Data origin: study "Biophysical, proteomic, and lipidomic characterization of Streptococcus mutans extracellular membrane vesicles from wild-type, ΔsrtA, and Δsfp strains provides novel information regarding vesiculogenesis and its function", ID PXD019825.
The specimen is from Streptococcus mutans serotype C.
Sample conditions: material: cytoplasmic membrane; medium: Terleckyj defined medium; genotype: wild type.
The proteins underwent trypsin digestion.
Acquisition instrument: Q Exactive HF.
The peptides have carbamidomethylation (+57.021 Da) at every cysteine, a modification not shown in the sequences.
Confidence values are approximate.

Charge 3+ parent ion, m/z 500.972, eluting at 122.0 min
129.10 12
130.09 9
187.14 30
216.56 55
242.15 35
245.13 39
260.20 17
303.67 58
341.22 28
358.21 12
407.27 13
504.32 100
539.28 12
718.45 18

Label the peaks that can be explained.
y4	504.32
internal-PF	245.13
b2	242.15
b3	341.22
y6	718.45
y2	260.20
y3	407.27
internal-IPF	358.21
y1-H2O	129.10
y1-NH3	130.09

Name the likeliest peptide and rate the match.
1. LQVLSELTIPFLK | confident

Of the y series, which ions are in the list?
y2, y3, y4 and y6.

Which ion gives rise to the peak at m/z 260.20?
m/z 260.20 is assigned as y2, that is, the last 2 residues (LK), charge 1+.

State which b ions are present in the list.
b2 and b3.